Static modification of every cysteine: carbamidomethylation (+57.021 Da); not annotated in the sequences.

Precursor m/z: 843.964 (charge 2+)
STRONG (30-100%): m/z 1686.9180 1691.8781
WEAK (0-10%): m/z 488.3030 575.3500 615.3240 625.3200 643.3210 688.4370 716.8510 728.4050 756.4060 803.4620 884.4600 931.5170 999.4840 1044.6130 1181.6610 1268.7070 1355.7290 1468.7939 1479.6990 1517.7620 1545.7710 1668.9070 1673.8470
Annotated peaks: 1686.9180 is prec; 1181.6610 is y10; 1355.7290 is y12; 931.5170 is y8; 1268.7070 is y11; 1468.7939 is y13; 1044.6130 is y9; 688.4370 is y6; 756.4060 is b7; 999.4840 is b9; 643.3210 is b6; 803.4620 is y7; 884.4600 is b8; 625.3200 is b6-H2O; 728.4050 is a7; 615.3240 is a6; 575.3500 is y5
Putative IDs:
- AFLSSHLQDLSTIVR: near certain
Modified residues: none | Share of listed intensity explained: 75% | Cleavages seen: 9 of 14 | Protein match: Collagen alpha-1(XV) chain (COL15A1, P39059) | Residues: 1252-1266 | Species: Homo sapiens | Precursor neutral mass: 1685.913 Da | Residues the ladder does not order: A1-F2, S11-R15

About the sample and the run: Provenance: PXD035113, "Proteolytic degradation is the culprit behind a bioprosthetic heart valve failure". Species: Homo sapiens. Leaflet tissue homogenised in T-PER with protease inhibitors, acetone precipitation, urea, DTT/iodoacetamide, trypsin digestion, C18 ZipTip desalting; nanoUHPLC C18 (Bruker Fifteen column), timsTOF Pro DDA-PASEF, positive mode. The proteins had been digested by trypsin.